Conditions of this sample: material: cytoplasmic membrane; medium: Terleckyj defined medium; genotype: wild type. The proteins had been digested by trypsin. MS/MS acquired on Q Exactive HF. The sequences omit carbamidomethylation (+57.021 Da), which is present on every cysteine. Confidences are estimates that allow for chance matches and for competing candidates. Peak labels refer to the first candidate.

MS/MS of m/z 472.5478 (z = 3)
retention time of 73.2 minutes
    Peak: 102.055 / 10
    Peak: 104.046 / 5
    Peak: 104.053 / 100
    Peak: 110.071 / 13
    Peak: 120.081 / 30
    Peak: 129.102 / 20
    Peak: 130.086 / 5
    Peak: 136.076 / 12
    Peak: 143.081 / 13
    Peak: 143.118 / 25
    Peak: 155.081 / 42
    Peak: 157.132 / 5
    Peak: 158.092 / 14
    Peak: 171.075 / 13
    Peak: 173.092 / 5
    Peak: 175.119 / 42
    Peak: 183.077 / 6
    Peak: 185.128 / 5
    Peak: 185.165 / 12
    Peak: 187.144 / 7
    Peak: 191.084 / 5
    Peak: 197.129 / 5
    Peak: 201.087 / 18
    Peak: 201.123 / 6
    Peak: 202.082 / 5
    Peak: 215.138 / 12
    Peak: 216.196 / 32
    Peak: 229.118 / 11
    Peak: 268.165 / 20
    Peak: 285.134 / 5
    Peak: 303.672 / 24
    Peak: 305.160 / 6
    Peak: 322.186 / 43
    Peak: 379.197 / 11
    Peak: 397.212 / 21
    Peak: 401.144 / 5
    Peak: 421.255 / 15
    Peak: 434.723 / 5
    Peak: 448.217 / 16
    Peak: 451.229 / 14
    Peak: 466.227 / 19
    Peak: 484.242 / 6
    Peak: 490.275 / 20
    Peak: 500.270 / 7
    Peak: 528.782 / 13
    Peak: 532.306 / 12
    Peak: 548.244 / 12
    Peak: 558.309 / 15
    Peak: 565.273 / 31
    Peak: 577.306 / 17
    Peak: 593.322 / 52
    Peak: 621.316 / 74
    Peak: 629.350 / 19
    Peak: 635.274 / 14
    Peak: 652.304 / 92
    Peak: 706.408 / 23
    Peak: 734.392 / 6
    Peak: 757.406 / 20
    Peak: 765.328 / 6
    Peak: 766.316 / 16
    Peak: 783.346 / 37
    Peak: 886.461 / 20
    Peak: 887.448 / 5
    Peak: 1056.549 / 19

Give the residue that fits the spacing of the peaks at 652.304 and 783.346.
The spacing of 131.042 matches methionine (M), whose residue mass is 131.040.

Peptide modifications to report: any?
Nope.

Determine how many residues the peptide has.
It has 12 residues.

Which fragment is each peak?
175.119 y(1)
322.186 y(2)
451.229 y(3)
565.273 y(4)
652.304 y(5)
783.346 y(6)
201.087 b(2)
158.092 y(1)-NH3
305.160 y(2)-NH3
548.244 y(4)-NH3
635.274 y(5)-NH3
765.328 y(6)-H2O
766.316 y(6)-NH3
183.077 b(2)-H2O
397.212 b(4)-H2O
484.242 b(5)-H2O
102.055 a(1)
173.092 a(2)
157.132 int AI-CO
185.128 int AI
187.144 int IT-CO
197.129 int IT-H2O
202.082 int SN
215.138 int IT
104.053 imm M
120.081 imm F

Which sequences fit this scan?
{"EAITSMMSNEFR": "99%"}
Likely co-fragmented peptide: RVFSMIPGLEQAHFVR/4 at m/z 472.51, with y(3) 421.255, b(4) 490.275, b(5) 621.316, y(5) 629.350, y(6) 757.406